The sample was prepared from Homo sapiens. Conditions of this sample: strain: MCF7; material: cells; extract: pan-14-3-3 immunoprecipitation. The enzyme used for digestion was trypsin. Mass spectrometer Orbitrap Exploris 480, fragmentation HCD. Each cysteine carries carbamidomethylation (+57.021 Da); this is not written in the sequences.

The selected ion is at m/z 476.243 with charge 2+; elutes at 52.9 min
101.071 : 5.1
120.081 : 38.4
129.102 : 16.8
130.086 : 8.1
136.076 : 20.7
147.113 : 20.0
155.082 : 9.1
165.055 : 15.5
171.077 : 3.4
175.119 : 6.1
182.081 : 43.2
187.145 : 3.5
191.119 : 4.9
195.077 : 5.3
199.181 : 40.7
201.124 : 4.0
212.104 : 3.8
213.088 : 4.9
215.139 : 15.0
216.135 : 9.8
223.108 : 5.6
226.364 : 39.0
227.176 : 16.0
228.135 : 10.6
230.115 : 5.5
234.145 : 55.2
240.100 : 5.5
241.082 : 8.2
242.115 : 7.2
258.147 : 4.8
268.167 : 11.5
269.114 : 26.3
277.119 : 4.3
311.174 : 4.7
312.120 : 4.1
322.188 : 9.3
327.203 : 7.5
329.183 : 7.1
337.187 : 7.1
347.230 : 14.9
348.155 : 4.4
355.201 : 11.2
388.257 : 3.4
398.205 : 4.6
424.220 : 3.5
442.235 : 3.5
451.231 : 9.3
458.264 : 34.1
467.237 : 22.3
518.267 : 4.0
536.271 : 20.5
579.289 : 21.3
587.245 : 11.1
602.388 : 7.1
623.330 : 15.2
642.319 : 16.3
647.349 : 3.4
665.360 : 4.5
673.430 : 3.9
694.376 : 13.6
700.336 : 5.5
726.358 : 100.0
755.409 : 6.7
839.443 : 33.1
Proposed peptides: {"QEAFEISK": 0.99}
PTMs: none | Chemical formula: C42H66N10O15 | Theoretical neutral mass: 950.4709 Da | Intensity explained: 33% | Backbone bonds with an ion: 5 of 7 | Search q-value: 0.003
Peak labels:
101.071 : 5.1 (a1)
120.081 : 38.4 (imm F)
129.102 : 16.8 (y1-H2O)
130.086 : 8.1 (y1-NH3)
136.076 : 20.7 (?)
147.113 : 20.0 (y1)
155.082 : 9.1 (?)
165.055 : 15.5 (?)
171.077 : 3.4 (?)
175.119 : 6.1 (?)
182.081 : 43.2 (?)
187.145 : 3.5 (?)
191.119 : 4.9 (?)
195.077 : 5.3 (?)
199.181 : 40.7 (?)
201.124 : 4.0 (?)
212.104 : 3.8 (?)
213.088 : 4.9 (?)
215.139 : 15.0 (?)
216.135 : 9.8 (y2-H2O)
223.108 : 5.6 (?)
226.364 : 39.0 (?)
227.176 : 16.0 (?)
228.135 : 10.6 (?)
230.115 : 5.5 (a2)
234.145 : 55.2 (y2)
240.100 : 5.5 (b2-H2O)
241.082 : 8.2 (b2-NH3)
242.115 : 7.2 (?)
258.147 : 4.8 (?)
268.167 : 11.5 (?)
269.114 : 26.3 (?)
277.119 : 4.3 (?)
311.174 : 4.7 (?)
312.120 : 4.1 (b3-NH3)
322.188 : 9.3 (?)
327.203 : 7.5 (?)
329.183 : 7.1 (?)
337.187 : 7.1 (?)
347.230 : 14.9 (y3)
348.155 : 4.4 (internal EAF)
355.201 : 11.2 (?)
388.257 : 3.4 (?)
398.205 : 4.6 (?)
424.220 : 3.5 (?)
442.235 : 3.5 (?)
451.231 : 9.3 (?)
458.264 : 34.1 (y4-H2O)
467.237 : 22.3 (p-H2O++)
518.267 : 4.0 (?)
536.271 : 20.5 (?)
579.289 : 21.3 (?)
587.245 : 11.1 (b5-H2O)
602.388 : 7.1 (?)
623.330 : 15.2 (y5)
642.319 : 16.3 (?)
647.349 : 3.4 (?)
665.360 : 4.5 (?)
673.430 : 3.9 (?)
694.376 : 13.6 (y6)
700.336 : 5.5 (b6-H2O)
726.358 : 100.0 (?)
755.409 : 6.7 (?)
839.443 : 33.1 (?)